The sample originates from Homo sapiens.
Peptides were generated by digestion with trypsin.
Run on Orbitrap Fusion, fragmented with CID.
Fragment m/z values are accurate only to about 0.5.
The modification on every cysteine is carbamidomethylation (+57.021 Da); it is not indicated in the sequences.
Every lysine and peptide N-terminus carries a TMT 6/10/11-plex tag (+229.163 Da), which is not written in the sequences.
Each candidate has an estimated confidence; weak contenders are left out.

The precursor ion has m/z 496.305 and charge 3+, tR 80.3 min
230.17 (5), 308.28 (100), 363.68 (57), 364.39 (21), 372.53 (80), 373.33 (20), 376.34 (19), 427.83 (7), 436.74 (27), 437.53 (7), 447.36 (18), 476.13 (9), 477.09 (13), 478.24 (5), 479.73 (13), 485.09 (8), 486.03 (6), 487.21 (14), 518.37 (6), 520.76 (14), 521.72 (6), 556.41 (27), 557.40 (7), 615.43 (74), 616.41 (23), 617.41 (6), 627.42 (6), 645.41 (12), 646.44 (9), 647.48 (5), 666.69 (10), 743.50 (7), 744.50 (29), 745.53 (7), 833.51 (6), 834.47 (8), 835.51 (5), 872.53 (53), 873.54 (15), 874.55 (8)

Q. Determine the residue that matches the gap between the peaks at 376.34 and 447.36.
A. Measured gap 71.02 versus residue mass 71.04: a match to alanine (A).

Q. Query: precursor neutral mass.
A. 1485.893 Da. Working: subtract the proton mass 1.00728 from the m/z, then multiply by 3.

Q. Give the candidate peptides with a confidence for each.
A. {"GIGSTVQPAAK": 0.99}

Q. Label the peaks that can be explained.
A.
308.28 → y4(2+)
372.53 → y5(2+)
376.34 → y1
427.83 → b7-H2O(2+)
436.74 → b7(2+)
447.36 → y2
518.37 → y3
520.76 → b9(2+)
556.41 → b10(2+)
615.43 → y4
616.41 → y4 13C
627.42 → b5-H2O
645.41 → b5
743.50 → y5
744.50 → b6
745.53 → b6 13C
872.53 → b7
873.54 → b7 13C

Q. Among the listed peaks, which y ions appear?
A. y1, y2, y3, y4 and y5.